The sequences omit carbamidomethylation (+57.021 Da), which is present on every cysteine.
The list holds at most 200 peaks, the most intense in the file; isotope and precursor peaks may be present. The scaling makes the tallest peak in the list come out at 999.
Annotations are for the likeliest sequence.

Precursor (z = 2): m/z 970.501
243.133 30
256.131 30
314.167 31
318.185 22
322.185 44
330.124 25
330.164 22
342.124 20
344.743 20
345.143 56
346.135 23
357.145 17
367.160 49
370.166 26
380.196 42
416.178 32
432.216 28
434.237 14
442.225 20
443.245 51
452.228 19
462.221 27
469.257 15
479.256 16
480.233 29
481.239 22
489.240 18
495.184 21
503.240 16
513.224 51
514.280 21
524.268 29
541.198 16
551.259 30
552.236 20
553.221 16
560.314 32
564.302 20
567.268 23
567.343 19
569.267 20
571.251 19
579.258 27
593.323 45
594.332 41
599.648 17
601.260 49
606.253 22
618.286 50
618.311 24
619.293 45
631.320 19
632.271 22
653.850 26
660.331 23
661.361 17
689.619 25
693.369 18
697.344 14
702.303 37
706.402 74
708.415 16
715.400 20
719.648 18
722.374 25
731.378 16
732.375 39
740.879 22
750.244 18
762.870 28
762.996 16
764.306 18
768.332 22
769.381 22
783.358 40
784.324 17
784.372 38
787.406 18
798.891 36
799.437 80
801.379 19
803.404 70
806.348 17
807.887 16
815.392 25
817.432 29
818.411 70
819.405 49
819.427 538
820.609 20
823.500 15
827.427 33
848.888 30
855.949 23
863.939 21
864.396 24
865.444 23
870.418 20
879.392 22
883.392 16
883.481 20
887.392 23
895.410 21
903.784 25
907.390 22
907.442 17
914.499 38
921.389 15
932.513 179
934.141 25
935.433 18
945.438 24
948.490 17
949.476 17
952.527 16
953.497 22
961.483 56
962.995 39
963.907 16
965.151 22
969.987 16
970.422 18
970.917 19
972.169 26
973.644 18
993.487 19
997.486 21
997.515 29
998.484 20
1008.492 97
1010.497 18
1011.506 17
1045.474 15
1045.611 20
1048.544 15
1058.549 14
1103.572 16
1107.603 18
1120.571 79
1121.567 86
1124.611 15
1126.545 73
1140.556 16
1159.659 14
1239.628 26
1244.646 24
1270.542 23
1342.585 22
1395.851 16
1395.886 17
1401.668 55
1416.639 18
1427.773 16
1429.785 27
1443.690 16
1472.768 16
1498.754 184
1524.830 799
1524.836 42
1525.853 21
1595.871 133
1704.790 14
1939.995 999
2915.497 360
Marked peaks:
mz,ion
322.19,y2+ +FR
564.30,y4+ +IE
722.37,y6+ +AS
819.43,y7+ +P
932.51,y8+ +L
1045.61,y9+ +I
1427.77,y13+
1524.84,y14+ +P
1595.87,y15+ +A
855.95,y16++ +D
345.14,b3+ +TQD
416.18,b4+ +A
513.22,b5+ +P
895.41,b9+
1008.49,b10+ +I
1121.57,b11+ +L
914.50,y8-H2O+
552.24,b6-H2O+
553.22,b6-NH3+
764.31,b8-H2O+
1103.57,b11-H2O+
1472.77,b15-NH3+
961.48,p-H2O++
1940.00,p+
330.16,SIE internal
367.16,PGPD internal
593.32,PGPDLI internal
1525.85,y14+ 13C
Proposed sequence: TQDAPGPDLILPASIEFR, 0.99
Modified residues: none | Molecular formula: C87H138N22O28 | Calculated monoisotopic mass: 1939.0051 Da | Matched intensity: 36% | Cleavages seen: 10 of 17 | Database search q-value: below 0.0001 | Measured neutral mass: 1938.987 Da
Apparently also in the isolation window: ITIDPENNLISIWNNGK (2+), giving y4+ 432.22, b4+ 443.25, y6+ 731.38, y7+ 818.41, y13+ 1498.75

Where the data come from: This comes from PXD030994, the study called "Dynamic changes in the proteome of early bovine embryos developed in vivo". Organism: Bos taurus. Experimental condition: strain: Holstein (donor dams); material: pooled embryos; setting: developed in vivo; time: blastocyst. Cleaved with trypsin. Tandem mass spectra were obtained on timsTOF Pro.